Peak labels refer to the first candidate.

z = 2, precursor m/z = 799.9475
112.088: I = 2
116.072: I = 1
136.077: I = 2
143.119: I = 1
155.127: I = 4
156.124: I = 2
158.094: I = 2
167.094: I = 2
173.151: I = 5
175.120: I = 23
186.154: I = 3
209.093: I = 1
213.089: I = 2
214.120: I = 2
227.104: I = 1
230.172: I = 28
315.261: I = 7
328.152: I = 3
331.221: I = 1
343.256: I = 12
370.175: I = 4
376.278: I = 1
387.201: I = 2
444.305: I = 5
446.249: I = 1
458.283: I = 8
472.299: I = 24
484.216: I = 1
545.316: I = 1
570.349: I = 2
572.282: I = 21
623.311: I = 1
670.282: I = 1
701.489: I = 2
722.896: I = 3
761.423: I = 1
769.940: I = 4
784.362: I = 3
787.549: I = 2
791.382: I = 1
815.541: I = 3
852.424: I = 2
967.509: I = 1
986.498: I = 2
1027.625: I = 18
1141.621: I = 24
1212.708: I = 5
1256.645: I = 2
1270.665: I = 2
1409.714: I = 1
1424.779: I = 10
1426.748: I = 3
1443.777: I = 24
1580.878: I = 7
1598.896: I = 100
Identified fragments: y1 175.120, y3 387.201, y5 572.282, y7 784.362, y8 1141.621, y9 1256.645, b1 343.256, b2 458.283, b3 815.541, b5 1027.625, b7 1212.708, b9 1424.779, y1-NH3 158.094, y3-NH3 370.175, y4-NH3 484.216, y6-NH3 670.282, a1 315.261, a3 787.549, p 1598.896, DK[TMT6plex]P internal 570.349, R-NH3 immonium 112.088, intact tag 230.172
Call: [TMT6plex]-IDK[TMT6plex]PDANPDR
Posterior probability: 0.99
Mods: a TMT 6/10/11-plex tag on the N-terminus and a TMT 6/10/11-plex tag on K3
Chemical formula: C63[13C]8H117N17[15N]2O22
Monoisotopic mass: 1597.8830 Da
Precursor mass error: -1.6 ppm
Intensity explained: 70%
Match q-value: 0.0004
Protein: Translation initiation factor IF-2 (infB, Q0K9B9)
Protein's organism: Cupriavidus necator
Observed mass: 1597.880 Da

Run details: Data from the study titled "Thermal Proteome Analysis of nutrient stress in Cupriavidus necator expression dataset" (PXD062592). Species: Cupriavidus necator H16. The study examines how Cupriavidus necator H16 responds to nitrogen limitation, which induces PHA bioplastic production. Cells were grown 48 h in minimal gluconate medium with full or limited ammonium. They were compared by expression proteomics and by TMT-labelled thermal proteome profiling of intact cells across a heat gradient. Experimental condition: strain: H16; material: cells. The proteins were cleaved with trypsin. The data come from Q Exactive. Peaks come from MaxQuant's processed lists, in which most multiply charged fragments are given as 1+.